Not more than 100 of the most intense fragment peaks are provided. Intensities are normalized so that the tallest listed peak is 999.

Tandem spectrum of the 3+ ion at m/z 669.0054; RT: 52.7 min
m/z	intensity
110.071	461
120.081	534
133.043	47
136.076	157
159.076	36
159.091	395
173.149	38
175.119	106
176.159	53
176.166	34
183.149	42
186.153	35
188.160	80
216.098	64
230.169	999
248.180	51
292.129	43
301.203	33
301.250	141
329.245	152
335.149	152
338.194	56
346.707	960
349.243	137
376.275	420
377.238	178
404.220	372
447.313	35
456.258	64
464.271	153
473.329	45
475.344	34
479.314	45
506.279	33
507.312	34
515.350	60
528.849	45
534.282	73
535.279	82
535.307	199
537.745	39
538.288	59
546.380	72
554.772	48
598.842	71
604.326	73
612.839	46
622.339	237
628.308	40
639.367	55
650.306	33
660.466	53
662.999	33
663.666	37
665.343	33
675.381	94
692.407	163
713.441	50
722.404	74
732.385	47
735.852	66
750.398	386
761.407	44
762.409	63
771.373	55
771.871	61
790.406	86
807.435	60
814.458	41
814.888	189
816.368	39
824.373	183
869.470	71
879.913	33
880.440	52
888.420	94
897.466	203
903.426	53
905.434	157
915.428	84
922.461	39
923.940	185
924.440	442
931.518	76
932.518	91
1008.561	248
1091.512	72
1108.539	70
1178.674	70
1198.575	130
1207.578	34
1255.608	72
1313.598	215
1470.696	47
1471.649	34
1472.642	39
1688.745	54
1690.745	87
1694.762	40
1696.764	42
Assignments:
376.275,y1+
692.407,y3+
346.707,y3++
807.435,y4+
404.220,y4++
922.461,y5+
1108.539,y6+
554.772,y6++
1255.608,y7+
628.308,y7++
1470.696,y9+
735.852,y9++
771.373,y10++
814.888,y11++
377.238,b1+
464.271,b2+
535.307,b3+
622.339,b4+
750.398,b5+
897.466,b6+
1198.575,b8+
1313.598,b9+
515.350,y2-NH3+
675.381,y3-NH3+
338.194,y3-NH3++
790.406,y4-NH3+
905.434,y5-NH3+
1091.512,y6-NH3+
604.326,b4-H2O+
732.385,b5-H2O+
880.440,b6-NH3+
349.243,a1+
507.312,a3+
722.404,a5+
869.470,a6+
662.999,prec-H2O+++
159.076,int SA
216.098,int SQ
120.081,immonium F
133.043,immonium C(cam)
159.091,immonium W
230.169,tag ion
771.871,y10++ M+1
Assignment: [TMT6plex]-FSASQFWDDC[Carbamidomethyl]RK[TMT6plex]
How sure: 0.99
Modifications: a TMT 6/10/11-plex tag on the N-terminus, carbamidomethylation on C10 and a TMT 6/10/11-plex tag on K12; Molecular formula: C84[13C]8H135N21[15N]2O25S; Calculated mass: 2003.9929 Da; Mass error: +0.7 ppm; Matched intensity: 62%; Cleavages seen: 10 of 11; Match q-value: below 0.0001; From protein: Long-chain fatty acid transport protein 2 (Slc27a2, O35488); Protein positions: 292-303; Residues the ladder does not order: C10-R11

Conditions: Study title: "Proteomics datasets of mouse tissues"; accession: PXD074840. Sample species: Mus musculus. Experimental condition: strain: C57BL/6N; sex: male and female mixed in TMT set. Protease: trypsin. Fragmentation by HCD; spectra measured on Orbitrap Exploris 240.